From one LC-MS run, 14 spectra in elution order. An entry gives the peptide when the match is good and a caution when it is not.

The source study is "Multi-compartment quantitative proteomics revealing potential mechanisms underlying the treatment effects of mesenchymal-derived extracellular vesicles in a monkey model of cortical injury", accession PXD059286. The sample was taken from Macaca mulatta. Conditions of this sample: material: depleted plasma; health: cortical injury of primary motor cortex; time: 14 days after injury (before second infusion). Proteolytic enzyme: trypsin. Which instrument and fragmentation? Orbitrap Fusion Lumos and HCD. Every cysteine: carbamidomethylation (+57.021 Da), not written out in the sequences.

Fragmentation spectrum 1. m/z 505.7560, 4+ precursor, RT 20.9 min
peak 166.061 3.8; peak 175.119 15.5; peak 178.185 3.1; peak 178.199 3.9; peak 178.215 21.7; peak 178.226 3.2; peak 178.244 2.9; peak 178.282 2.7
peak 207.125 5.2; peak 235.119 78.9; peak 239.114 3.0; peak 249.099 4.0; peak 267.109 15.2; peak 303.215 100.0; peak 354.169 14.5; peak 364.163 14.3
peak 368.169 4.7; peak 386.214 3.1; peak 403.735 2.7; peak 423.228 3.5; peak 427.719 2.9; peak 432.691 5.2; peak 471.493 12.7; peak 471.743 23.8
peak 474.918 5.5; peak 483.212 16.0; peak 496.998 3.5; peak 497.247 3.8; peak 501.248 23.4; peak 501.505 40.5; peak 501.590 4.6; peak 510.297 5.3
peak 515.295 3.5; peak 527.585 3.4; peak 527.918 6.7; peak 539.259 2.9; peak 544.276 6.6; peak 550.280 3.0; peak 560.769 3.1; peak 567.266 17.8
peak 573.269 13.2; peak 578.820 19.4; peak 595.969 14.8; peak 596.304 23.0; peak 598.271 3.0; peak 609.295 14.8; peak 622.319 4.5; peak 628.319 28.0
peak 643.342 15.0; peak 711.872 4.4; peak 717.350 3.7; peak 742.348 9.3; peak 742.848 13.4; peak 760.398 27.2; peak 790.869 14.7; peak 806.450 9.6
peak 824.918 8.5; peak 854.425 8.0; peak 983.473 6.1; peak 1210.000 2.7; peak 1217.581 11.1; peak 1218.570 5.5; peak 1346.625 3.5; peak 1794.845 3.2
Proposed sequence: HPHEPHEHGRPPPPDKR, very strong, 99%
What each peak is: y(2) 303.215, b(2) 235.119, prec-NH3++++ 501.505, y(16)+++ 628.319, y(13)++ 760.398, y(16)++++ isotope 471.743, prec-H2O++++ 501.248, y(15)+++ isotope 596.304, y(10)++ 578.820, b(4)-H2O 483.212, y(1) 175.119, int(HE) 267.109, y(11)++ 643.342, y(15)+++ 595.969, b(3)-H2O 354.169, int(PHE) 364.163, b(15)+++ 573.269, y(16)++++ 471.493, y(7) 806.450, y(14)++ 824.918, y(12)+++ 474.918, b(7)++ 432.691, a(2) 207.125, b(6)++ 368.169, y(12)++ 711.872, int(HE-H2O) 249.099, y(4) 515.295, y(10)+++ 386.214, int(HE-CO) 239.114, y(14)+++ 550.280, b(5) 598.271

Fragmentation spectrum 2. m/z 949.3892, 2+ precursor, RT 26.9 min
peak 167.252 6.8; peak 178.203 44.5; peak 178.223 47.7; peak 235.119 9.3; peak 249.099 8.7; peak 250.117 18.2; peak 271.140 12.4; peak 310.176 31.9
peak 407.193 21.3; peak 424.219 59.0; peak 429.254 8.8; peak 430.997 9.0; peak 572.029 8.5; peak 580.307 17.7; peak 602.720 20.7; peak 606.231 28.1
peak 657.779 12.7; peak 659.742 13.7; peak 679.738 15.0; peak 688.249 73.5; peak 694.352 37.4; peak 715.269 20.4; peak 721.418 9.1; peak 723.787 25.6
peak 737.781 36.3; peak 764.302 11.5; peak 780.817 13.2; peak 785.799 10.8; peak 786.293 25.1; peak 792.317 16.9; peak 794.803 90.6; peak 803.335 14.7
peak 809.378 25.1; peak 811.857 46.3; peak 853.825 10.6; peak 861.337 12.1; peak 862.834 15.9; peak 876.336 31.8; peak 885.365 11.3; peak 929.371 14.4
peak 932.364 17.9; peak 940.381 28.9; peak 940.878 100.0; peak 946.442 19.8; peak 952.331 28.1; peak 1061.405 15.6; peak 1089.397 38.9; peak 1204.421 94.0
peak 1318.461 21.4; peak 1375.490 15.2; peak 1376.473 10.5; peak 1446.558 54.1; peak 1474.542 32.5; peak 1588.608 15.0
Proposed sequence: CDSSRWCHDNGVNYK, very strong, 99%
What each peak is: prec-NH3++ 940.878, b(9) 1204.421, b(13)++ 794.803, b(11)++ 688.249, y(3) 424.219, a(12) 1446.558, y(13)++ 811.857, b(8) 1089.397, y(6) 694.352, b(12)++ 737.781, b(12) 1474.542, y(2) 310.176, b(14)++ 876.336, prec-H2O++ 940.381, b(5) 606.231, b(7) 952.331, b(13)-NH3++ 786.293, y(7) 809.378, b(10) 1318.461, y(3)-NH3 407.193, b(9)++ 602.720, y(8) 946.442, y(5) 580.307, b(6) 792.317, a(8) 1061.405, b(11) 1375.490, b(13) 1588.608, b(11)-NH3++ 679.738, y(13)-NH3++ 803.335, b(10)++ 659.742, int(NGV) 271.140, b(13)-H2O++ 785.799

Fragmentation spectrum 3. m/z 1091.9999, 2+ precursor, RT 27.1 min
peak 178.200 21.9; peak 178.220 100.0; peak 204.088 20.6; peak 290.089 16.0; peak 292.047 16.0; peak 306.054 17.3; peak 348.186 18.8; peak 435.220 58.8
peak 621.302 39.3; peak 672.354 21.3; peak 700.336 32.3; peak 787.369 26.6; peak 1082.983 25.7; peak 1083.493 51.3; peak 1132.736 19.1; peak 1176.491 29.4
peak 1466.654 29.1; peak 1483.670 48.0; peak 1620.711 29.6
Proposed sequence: VGATSFHSTCQSNGKWSNSK, strong, 90%
What each peak is: y(4) 435.220, prec-NH3++ 1083.493, y(13) 1483.670, y(5) 621.302, b(7) 700.336, y(14) 1620.711, b(11) 1176.491, y(13)-NH3 1466.654, b(8) 787.369, prec-H2O++ 1082.983, y(3) 348.186

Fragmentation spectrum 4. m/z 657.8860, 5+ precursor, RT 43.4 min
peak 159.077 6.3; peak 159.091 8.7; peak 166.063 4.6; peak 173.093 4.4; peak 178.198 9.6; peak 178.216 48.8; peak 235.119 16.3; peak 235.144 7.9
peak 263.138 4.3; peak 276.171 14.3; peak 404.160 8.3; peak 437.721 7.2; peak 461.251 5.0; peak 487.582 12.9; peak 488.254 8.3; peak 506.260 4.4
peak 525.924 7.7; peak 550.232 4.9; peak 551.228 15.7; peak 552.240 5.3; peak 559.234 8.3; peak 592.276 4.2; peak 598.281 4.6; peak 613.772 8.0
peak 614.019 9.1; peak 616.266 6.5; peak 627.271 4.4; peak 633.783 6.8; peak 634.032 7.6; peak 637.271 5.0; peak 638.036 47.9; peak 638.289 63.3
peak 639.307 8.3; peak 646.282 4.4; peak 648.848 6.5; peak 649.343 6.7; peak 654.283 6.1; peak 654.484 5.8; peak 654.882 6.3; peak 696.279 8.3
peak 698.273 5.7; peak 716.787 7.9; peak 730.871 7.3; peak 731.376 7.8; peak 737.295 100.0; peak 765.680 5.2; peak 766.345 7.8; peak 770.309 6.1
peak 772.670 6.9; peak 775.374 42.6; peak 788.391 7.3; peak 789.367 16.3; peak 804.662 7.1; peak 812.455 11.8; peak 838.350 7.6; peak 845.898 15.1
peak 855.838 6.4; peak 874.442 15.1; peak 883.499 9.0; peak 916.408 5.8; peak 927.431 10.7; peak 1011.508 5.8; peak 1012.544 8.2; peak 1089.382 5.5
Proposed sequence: GEFKCDPHEATCYDDGKTYHVGEQWQK, strong, 90%
What each peak is: b(6) 737.295, y(6) 775.374, int(FKCD) 551.228, y(14)++ 845.898, y(7) 874.442, y(12)+++ 487.582, y(15)++ 927.431, W immonium 159.091, int(KCD) 404.160, int(PHEATC) 696.279, b(12)++ 716.787, y(12)++ isotope 731.376, y(13)+++ 525.924, y(13)++ 788.391, y(12)++ 730.871, y(7)++ 437.721, b(20)+++ 804.662, b(14)++ 855.838, a(2) 159.077, prec-H2O^5 654.283, y(8) 1011.508, prec-NH3^5 654.484, y(3) 461.251, y(8)++ 506.260

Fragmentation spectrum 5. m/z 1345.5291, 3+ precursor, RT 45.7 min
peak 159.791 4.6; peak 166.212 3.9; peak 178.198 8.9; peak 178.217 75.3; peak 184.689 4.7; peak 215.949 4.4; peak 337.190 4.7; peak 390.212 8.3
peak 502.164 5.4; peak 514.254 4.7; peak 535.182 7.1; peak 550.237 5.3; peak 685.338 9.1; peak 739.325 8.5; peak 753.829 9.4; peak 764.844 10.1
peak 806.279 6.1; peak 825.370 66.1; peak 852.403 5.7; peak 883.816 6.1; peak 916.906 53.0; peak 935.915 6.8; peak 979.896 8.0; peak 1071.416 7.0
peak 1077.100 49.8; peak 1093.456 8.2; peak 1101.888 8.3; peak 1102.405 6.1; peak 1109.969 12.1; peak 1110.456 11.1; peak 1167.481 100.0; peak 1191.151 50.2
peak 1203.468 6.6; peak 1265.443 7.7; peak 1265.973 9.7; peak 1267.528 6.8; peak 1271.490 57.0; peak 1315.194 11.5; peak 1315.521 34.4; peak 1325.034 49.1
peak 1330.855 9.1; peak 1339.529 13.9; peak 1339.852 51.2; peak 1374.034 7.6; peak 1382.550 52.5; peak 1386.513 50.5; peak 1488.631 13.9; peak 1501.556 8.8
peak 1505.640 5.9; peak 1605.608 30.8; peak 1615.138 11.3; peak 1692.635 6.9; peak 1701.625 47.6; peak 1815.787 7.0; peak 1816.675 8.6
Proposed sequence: SCTDAVGDRRQCVPTEPCEDAEDDCGNDFQCGTGR, strong, 90%
What each peak is: b(20)++ 1167.481, y(7) 825.370, y(11) 1271.490, b(16)++ 916.906, b(24)++ 1382.550, prec-NH3+++ 1339.852, y(12) 1386.513, b(23)++ 1325.034, y(15) 1701.625, b(28)++ 1605.608, prec-H2O+++ 1339.529, b(13)-NH3 1488.631, b(19)++ 1109.969, y(27)++ 1615.138, y(13) 1501.556, y(16) 1816.675, y(19)++ 1101.888, y(4) 390.212, y(10)-H2O 1093.456, b(24)-NH3++ 1374.034, b(5) 535.182, b(16)-NH3 1815.787, y(29)-NH3++ 1692.635, b(22)++ 1267.528, b(13) 1505.640, int(PCED) 502.164, y(5) 550.237

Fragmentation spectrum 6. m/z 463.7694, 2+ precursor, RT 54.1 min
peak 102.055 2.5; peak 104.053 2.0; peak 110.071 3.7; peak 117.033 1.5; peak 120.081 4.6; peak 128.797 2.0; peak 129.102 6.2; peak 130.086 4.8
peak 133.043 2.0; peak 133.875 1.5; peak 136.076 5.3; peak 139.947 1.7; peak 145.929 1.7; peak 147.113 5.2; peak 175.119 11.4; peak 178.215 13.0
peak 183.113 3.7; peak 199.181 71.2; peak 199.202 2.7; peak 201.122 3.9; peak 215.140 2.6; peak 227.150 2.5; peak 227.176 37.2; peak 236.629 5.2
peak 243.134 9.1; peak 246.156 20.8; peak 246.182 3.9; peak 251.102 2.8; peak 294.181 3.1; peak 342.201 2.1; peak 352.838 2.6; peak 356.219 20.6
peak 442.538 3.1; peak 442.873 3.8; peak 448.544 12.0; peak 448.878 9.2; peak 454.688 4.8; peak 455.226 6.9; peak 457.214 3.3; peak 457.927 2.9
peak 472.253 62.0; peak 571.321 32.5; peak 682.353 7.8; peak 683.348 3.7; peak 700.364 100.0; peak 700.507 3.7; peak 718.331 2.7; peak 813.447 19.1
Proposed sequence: LLEVPEAR, very strong, 99%
What each peak is: y(6) 700.364, a(2) 199.181, y(4) 472.253, b(2) 227.176, y(5) 571.321, y(2) 246.156, b(3) 356.219, y(7) 813.447, y(1) 175.119, int(LE) 243.134, y(6)-H2O 682.353, y(4)-NH3 455.226, y(4)++ 236.629, int(LE-CO) 215.140, E immonium 102.055, int(LEV) 342.201

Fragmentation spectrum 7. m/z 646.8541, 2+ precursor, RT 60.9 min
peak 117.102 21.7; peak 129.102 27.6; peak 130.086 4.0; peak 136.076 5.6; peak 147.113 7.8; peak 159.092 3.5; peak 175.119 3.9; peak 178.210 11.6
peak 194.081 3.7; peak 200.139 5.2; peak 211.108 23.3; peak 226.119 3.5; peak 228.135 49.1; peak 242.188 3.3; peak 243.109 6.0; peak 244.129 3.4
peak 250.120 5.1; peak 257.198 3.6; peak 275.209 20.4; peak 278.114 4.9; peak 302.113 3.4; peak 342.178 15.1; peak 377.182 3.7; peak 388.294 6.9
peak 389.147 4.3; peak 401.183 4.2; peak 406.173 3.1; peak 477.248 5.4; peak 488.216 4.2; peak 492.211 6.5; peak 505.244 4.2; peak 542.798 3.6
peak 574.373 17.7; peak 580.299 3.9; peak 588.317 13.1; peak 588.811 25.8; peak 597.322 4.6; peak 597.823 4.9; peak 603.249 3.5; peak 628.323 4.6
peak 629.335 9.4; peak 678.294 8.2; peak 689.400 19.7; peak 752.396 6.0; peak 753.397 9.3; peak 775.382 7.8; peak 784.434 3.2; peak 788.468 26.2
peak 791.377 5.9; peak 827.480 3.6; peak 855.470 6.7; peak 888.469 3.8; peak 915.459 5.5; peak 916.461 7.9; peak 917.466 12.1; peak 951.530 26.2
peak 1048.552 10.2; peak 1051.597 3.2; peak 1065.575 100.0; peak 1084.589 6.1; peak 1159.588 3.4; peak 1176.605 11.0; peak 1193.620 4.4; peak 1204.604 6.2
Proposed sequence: VQNYVDWIKK, very strong, 99%
What each peak is: y(8) 1065.575, b(2) 228.135, y(1)-H2O 129.102, y(7) 951.530, y(6) 788.468, y(9)-NH3++ 588.811, b(2)-NH3 211.108, y(2) 275.209, y(5) 689.400, y(4) 574.373, b(3) 342.178, y(9)-H2O++ 588.317, y(9)-NH3 1176.605, y(8)-NH3 1048.552, y(1) 147.113, y(3) 388.294, int(NYVD) 492.211, int(QN) 243.109, Y immonium 136.076, a(4) 477.248, a(2) 200.139, int(NY-CO) 250.120, int(NY) 278.114, y(9)++ isotope 597.823, y(9)++ 597.322, int(VDW) 401.183, b(4)-NH3 488.216, b(4) 505.244, y(1)-NH3 130.086, int(NYV) 377.182, y(2)-H2O 257.198, W immonium 159.092, int(DW) 302.113, int(IK) 242.188, int(QNY) 406.173

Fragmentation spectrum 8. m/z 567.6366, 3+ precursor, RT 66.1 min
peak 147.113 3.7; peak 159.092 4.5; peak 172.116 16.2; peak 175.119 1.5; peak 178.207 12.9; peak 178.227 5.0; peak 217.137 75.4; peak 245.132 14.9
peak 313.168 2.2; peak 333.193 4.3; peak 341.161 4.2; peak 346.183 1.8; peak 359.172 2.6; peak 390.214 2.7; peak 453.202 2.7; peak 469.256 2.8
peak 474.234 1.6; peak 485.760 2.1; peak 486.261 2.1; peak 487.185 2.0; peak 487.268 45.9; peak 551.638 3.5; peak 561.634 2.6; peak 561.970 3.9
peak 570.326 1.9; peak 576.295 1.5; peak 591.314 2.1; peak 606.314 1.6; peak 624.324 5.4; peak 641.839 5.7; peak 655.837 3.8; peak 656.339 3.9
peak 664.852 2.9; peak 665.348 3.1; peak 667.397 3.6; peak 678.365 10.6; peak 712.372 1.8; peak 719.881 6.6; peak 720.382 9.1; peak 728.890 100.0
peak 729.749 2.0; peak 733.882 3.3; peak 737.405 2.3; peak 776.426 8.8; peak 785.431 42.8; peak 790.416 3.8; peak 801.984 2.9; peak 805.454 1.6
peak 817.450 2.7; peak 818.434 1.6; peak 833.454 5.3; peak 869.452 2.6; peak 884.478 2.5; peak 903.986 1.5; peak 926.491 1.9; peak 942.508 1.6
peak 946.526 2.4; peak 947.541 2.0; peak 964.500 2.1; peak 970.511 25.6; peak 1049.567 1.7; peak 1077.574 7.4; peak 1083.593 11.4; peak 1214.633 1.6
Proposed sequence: MLTSERVFIHPGWK, very strong, 99%
What each peak is: y(12)++ 728.890, a(2) 217.137, y(4) 487.268, y(13)++ 785.431, b(2) 245.132, y(11)++ 678.365, y(6)-NH3 720.382, y(13)-H2O++ 776.426, b(9) 1077.574, y(12)-H2O++ 719.881, y(5) 624.324, W immonium 159.092, y(2) 333.193, int(PGW) 341.161, prec-NH3+++ 561.970, b(11)++ 656.339, y(1) 147.113, y(4)-H2O 469.256, y(3) 390.214, prec-H2O+++ 561.634, y(7) 884.478, y(6) 737.405, b(8) 964.500, y(12)+++ 486.261, y(9)++ 570.326, b(3) 346.183, b(10) 1214.633, b(8)-NH3++ 474.234

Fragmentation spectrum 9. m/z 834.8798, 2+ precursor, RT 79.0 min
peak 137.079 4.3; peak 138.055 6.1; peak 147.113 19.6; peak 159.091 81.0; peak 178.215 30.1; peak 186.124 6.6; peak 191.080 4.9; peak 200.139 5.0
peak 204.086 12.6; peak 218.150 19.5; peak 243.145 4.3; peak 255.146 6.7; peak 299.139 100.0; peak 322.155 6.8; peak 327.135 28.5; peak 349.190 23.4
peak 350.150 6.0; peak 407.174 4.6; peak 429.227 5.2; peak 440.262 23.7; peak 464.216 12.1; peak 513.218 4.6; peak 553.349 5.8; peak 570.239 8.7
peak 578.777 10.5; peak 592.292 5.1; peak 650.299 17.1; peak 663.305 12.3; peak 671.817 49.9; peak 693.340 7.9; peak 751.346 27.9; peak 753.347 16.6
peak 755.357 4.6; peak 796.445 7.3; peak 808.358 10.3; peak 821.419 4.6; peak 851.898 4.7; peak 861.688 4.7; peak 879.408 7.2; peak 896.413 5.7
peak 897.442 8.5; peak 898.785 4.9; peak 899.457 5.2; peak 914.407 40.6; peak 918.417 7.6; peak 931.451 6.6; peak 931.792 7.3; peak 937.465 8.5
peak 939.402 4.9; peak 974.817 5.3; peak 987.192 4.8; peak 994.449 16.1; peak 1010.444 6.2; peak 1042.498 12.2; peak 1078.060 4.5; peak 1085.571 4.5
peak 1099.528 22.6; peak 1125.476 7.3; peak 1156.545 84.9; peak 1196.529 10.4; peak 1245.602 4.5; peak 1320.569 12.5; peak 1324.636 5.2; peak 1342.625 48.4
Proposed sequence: YYWGGKYTWDMAK, very strong, 99%
What each peak is: a(2) 299.139, y(10) 1156.545, W immonium 159.091, y(11)++ 671.817, y(11) 1342.625, y(7) 914.407, b(2) 327.135, y(6) 751.346, y(3) 349.190, y(9) 1099.528, y(1) 147.113, y(2) 218.150, y(5) 650.299, y(12)++ 753.347, b(10) 1320.569, y(11)-NH3++ 663.305, y(8) 1042.498, y(4) 464.216, y(10)++ 578.777, b(4) 570.239, b(7) 918.417, int(YW-CO) 322.155, int(GK) 186.124, int(YW) 350.150, int(WGGK) 429.227, y(2)-H2O 200.139, int(YWG) 407.174, b(6) 755.357, b(3) 513.218, int(GGK) 243.145

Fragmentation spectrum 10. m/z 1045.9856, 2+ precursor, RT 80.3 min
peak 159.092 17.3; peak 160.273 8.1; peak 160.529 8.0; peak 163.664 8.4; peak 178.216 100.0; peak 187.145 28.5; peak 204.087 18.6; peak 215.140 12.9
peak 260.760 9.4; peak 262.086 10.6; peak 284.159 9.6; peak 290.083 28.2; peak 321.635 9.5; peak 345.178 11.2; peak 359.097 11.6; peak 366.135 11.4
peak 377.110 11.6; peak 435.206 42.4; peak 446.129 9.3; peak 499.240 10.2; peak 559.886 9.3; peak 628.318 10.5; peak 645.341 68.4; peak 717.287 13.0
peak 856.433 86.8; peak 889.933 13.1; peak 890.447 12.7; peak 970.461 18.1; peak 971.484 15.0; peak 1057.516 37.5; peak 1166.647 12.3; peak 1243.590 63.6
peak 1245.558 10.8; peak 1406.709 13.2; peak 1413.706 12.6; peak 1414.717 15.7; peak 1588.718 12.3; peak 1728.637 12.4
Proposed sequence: TICESSGIWSNPNPICQK, strong, 90%
What each peak is: y(7) 856.433, y(5) 645.341, y(10) 1243.590, y(3) 435.206, y(9) 1057.516, a(2) 187.145, int(CE) 290.083, y(8) 970.461, W immonium 159.092, y(12) isotope 1414.717, b(7)-H2O 717.287, b(2) 215.140, y(12) 1413.706, int(SSGI) 345.178, int(CE-CO) 262.086, y(5)-NH3 628.318

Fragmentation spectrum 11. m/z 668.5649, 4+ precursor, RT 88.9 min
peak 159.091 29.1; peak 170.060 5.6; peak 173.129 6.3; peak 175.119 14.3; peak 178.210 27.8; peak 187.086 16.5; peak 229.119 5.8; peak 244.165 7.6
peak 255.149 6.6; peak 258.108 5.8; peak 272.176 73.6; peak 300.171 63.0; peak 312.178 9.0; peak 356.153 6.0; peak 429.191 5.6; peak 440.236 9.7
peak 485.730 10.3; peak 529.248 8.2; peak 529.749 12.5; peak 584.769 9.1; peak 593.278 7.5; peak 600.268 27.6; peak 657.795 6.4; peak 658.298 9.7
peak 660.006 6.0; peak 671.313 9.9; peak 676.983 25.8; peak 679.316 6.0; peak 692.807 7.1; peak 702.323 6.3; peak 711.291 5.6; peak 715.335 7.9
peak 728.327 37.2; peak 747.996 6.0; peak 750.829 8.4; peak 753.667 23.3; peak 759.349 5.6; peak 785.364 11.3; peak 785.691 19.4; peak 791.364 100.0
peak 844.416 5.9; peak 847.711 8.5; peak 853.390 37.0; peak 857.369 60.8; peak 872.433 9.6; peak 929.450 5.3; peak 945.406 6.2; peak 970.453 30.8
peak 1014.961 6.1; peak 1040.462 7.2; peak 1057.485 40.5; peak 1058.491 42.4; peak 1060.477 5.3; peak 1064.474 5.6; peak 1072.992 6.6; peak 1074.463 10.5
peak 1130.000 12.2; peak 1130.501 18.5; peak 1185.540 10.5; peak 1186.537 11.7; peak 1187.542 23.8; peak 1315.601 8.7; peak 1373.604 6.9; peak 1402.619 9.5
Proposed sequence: IWLDDVRCLGEEQSLEQCQHR, very strong, 99%
What each peak is: y(19)+++ 791.364, a(2) 272.176, b(2) 300.171, y(6) 857.369, y(8) isotope 1058.491, y(8) 1057.485, y(5) 728.327, y(20)+++ 853.390, y(7) 970.453, W immonium 159.091, y(4) 600.268, y(16)+++ 676.983, y(18)+++ 753.667, y(18)++ isotope 1130.501, y(1) 175.119, y(18)++ 1130.000, y(19)++ 1186.537, y(9) 1185.540, y(7)++ 485.730, y(10)++ isotope 658.298, y(3) 440.236, y(9)-NH3++ 584.769, y(2) 312.178, y(12)++ 750.829, y(8)++ 529.248, y(9)++ 593.278, y(8)-NH3 1040.462, y(10)++ 657.795, y(16)++ 1014.961, y(5)-NH3++ 356.153, int(LD) 229.119, int(EQ) 258.108, y(6)++ 429.191, y(5)-NH3 711.291

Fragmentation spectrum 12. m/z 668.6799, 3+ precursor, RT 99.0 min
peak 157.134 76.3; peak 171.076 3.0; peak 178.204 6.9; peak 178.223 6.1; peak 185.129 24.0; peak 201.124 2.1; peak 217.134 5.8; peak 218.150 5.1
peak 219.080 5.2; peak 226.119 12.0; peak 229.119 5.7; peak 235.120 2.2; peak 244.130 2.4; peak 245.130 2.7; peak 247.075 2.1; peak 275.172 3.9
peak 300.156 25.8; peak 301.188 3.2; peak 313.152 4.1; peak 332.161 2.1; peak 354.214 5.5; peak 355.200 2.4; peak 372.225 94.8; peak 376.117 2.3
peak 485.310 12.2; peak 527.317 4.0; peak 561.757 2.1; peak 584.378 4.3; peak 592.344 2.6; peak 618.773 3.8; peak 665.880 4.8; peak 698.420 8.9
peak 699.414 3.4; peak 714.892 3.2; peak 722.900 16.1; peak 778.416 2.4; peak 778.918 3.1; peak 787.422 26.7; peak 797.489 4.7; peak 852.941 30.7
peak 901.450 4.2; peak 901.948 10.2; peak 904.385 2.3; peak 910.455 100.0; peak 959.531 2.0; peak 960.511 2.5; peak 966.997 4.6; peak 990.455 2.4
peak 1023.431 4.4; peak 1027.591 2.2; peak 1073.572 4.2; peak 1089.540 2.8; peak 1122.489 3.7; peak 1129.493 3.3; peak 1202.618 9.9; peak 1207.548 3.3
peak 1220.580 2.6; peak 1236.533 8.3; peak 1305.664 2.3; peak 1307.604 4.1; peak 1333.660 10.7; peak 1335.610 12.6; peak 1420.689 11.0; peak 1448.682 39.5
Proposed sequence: ALDMENFRTEVNVLPGAK, very strong, 99%
What each peak is: y(16)++ 910.455, y(4) 372.225, a(2) 157.134, y(15)++ 852.941, y(14)++ 787.422, b(3) 300.156, b(2) 185.129, y(13)++ 722.900, y(5) 485.310, int(PGA) 226.119, y(16)-NH3++ 901.948, y(7) 698.420, int(LD) 229.119, y(4)-H2O 354.214, int(DM-CO) 219.080, y(2) 218.150, y(12)++ 665.880, y(8) 797.489, y(17)++ 966.997, y(6) 584.378, y(16)-H2O++ 901.450, y(3) 275.172, b(10) 1207.548, y(14)-H2O++ isotope 778.918, y(11)++ 592.344, y(14)-H2O++ 778.416, y(4)-NH3 355.200, int(DME) 376.117, int(DM) 247.075, y(2)-NH3 201.124

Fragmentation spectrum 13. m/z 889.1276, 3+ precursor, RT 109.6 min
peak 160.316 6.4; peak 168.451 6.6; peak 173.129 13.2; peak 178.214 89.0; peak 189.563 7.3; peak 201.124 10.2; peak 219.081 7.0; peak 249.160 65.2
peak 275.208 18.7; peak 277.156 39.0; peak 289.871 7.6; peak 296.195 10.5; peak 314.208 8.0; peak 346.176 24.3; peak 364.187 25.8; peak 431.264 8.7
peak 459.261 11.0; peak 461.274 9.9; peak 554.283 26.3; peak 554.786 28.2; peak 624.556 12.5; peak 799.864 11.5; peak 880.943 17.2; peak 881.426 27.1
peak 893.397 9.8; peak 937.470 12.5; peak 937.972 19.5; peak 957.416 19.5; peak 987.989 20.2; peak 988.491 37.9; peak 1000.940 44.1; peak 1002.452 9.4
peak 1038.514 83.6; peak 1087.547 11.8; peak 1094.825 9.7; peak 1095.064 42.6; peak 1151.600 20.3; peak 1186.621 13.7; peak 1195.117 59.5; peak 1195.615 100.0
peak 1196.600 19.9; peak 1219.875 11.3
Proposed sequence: YLSLLTTLSNRVCSQYAAYGEKK, strong, 90%
What each peak is: y(21)++ isotope 1195.615, y(18)++ 1038.514, a(2) 249.160, y(21)++ 1195.117, y(19)++ 1095.064, b(2) 277.156, y(17)++ isotope 988.491, b(3) 364.187, b(3)-H2O 346.176, y(20)++ 1151.600, y(17)++ 987.989, y(16)++ isotope 937.972, y(2) 275.208, int(LS-CO) 173.129, y(16)++ 937.470, b(4)-H2O 459.261, int(LSL-H2O) 296.195, int(LS) 201.124, y(4) 461.274, int(LSL) 314.208

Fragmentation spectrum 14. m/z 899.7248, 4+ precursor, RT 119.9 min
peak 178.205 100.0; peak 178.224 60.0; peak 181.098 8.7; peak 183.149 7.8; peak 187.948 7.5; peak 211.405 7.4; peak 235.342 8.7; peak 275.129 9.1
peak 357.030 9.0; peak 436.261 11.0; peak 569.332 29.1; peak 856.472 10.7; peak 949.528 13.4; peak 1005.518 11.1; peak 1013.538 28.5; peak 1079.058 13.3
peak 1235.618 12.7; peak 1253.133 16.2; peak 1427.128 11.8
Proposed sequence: AVHKAVLTIDEKGTEAAGAM(+15.99)FLEAIPM(+15.99)SIPPEVK, weak, 60%; else something else, weak, 40%
What each peak is: y(5) 569.332, y(9) 1013.538, b(21)++ 1079.058, b(24)++ 1235.618, b(20)++ 1005.518, b(4) 436.261